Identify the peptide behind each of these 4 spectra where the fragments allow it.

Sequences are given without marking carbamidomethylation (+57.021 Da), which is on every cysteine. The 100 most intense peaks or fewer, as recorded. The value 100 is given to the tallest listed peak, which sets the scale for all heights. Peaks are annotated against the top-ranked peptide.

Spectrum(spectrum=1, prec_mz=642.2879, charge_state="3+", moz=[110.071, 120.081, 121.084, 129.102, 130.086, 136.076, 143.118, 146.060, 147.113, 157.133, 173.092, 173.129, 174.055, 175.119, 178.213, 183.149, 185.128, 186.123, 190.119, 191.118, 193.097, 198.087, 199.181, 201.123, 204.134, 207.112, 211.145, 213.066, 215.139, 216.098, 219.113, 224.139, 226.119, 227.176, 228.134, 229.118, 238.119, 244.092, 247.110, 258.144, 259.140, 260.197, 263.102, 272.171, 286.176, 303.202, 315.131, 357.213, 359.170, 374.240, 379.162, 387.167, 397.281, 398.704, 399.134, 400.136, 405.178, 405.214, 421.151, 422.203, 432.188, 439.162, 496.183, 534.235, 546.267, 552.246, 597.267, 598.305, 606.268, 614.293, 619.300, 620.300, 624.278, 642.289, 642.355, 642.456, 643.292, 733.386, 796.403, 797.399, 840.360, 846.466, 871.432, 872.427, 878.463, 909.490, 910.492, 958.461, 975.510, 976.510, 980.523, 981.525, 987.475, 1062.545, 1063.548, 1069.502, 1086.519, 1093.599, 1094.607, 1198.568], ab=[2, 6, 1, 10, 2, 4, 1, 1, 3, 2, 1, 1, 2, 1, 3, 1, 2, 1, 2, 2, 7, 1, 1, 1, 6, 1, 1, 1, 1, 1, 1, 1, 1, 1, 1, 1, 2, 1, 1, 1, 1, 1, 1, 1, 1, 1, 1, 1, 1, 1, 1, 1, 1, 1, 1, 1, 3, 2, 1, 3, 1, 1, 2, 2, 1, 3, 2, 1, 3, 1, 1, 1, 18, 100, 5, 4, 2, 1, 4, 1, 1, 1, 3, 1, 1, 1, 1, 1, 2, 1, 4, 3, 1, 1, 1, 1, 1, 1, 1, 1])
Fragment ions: none made
Rank 1: none found

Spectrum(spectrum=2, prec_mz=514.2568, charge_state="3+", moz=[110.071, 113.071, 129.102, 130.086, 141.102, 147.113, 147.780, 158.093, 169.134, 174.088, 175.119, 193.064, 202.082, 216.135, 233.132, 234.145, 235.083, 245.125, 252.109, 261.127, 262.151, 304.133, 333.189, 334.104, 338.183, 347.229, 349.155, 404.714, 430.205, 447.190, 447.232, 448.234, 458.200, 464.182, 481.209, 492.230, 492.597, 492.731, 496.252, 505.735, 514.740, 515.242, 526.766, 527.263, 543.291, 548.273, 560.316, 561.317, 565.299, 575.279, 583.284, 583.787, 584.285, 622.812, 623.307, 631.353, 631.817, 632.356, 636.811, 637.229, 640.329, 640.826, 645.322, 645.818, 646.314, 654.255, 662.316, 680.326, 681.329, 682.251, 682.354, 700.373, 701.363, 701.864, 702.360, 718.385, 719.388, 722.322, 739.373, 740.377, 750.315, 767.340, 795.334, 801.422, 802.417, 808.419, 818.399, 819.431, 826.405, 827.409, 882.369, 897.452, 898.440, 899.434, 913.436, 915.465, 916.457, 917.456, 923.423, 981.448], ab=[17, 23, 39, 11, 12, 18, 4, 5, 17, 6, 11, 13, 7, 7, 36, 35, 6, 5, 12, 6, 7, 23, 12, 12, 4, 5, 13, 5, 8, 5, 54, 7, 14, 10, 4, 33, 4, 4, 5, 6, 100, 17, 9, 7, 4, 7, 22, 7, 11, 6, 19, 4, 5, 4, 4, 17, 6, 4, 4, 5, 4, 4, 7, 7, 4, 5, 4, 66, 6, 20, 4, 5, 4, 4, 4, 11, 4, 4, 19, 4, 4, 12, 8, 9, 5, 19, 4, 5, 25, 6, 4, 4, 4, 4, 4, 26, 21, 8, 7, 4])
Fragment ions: 175.119 = y1 +R; 262.151 = y2 +S; 447.232 = y4 +AN; 560.316 = y5 +I; 767.340 = b6; 981.448 = b8 +TI; 583.284 = b10(2+) +IA; 640.329 = b11(2+) +N; 158.093 = y1-NH3; 245.125 = y2-NH3; 430.205 = y4-NH3; 543.291 = y5-NH3; 750.315 = b6-NH3; 631.817 = b11-NH3(2+); 448.234 = y4 M+1; 561.317 = y5 M+1; 583.787 = b10(2+) M+1; 584.285 = b10(2+) M+2; 640.826 = b11(2+) M+1
Rank 1: KTLT[Phospho]QDTIIANSR, possible, 45% or KT[Phospho]LTQDTIIANSR, possible, 45% or KTLTQDT[Phospho]IIANSR, unlikely, 10%
These differ only in where the modification sits.

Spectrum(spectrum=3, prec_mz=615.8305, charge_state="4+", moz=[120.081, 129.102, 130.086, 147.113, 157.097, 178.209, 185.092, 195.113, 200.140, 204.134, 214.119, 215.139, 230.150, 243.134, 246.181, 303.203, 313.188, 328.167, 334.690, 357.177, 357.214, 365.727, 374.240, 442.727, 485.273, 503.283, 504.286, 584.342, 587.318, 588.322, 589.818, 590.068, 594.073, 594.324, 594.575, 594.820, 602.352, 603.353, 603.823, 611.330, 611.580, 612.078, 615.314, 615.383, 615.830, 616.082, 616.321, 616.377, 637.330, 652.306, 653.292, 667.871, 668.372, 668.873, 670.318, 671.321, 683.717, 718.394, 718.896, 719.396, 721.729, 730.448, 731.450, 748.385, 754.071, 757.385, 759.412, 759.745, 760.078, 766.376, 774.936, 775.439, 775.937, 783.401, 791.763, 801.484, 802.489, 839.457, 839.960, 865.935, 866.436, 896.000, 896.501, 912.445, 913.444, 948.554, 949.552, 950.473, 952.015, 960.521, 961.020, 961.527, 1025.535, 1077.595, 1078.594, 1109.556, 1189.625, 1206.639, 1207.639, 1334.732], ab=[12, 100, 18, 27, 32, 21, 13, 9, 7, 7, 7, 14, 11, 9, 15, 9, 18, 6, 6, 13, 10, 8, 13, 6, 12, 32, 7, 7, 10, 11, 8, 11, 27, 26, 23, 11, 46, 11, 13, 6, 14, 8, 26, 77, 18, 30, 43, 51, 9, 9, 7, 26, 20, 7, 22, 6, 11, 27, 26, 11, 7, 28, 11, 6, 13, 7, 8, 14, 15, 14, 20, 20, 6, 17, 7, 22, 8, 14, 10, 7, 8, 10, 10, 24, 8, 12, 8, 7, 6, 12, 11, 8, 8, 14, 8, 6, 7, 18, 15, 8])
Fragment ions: none made
Rank 1: not identified

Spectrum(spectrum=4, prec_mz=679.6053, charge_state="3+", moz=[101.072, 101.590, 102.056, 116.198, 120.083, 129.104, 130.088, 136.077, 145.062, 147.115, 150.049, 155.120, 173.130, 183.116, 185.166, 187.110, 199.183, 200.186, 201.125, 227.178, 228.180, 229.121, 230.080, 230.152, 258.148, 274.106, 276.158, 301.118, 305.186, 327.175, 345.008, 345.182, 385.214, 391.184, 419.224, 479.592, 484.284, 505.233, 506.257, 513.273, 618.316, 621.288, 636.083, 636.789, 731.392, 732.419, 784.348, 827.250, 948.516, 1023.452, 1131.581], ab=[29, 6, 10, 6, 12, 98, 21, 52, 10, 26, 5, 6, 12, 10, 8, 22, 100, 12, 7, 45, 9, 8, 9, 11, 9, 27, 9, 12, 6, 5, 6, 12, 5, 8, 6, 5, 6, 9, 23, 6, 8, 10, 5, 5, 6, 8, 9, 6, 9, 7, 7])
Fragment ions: none made
Rank 1: unknown

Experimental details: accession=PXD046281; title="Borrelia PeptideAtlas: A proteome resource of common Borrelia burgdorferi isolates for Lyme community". The sample is from Borreliella burgdorferi. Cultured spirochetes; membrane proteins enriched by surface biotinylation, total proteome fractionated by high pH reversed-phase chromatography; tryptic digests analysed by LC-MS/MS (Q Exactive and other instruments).